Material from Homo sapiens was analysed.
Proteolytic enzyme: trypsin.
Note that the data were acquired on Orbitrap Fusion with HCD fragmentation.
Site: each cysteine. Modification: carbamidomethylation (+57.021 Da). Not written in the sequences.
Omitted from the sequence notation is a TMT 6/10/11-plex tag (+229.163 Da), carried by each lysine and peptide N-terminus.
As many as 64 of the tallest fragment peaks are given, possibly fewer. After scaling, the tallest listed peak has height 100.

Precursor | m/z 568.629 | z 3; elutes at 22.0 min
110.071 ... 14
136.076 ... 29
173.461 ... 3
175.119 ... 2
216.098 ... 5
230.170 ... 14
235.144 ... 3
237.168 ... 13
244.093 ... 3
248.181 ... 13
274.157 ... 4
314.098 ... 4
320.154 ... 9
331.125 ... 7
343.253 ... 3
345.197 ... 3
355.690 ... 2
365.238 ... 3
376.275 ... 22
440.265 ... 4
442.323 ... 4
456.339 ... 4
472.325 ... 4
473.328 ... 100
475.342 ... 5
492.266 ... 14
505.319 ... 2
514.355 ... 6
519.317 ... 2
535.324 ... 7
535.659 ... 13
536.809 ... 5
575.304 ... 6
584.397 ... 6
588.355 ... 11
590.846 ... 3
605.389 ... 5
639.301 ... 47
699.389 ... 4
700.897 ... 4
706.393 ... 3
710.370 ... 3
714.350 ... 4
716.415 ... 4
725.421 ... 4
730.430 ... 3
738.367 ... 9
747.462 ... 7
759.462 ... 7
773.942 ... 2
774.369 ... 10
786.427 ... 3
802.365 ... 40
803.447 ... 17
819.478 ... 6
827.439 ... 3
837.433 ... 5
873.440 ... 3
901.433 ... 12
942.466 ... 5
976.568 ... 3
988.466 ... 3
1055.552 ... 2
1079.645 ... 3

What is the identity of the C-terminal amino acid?
Lysine, written K.

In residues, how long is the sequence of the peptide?
It contains 10 residues.

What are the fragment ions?
376.28 [y1 +K], 473.33 [y2 +P], 237.17 [y2^2], 588.36 [y3 +D], 716.42 [y4 +Q], 803.45 [y5 +S], 345.20 [b1 +D], 492.27 [b2 +F], 639.30 [b3 +M[+15.9949]], 802.37 [b4 +Y], 901.43 [b5 +V], 988.47 [b6 +S], 699.39 [y4-17], 786.43 [y5-17], 575.30 [b3-64], 738.37 [b4-64], 837.43 [b5-64], 774.37 [a4], 873.44 [a5], 216.10 [int. SQ], 244.09 [int. QD], 331.13 [int. SQD], 136.08 [imm. Y], 230.17 [whole tag]

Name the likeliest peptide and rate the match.
1) DFM[+15.9949]YVSQDPK: 99%

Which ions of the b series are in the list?
b1, b2, b3, b4, b5 and b6.

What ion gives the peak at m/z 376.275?
Identity of m/z 376.275: y1 - the last residue (K), charge 1+.

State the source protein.
Trifunctional enzyme subunit beta, mitochondrial (HADHB, P55084), residues 339 to 348.

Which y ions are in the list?
y1, y2, y3, y4 and y5.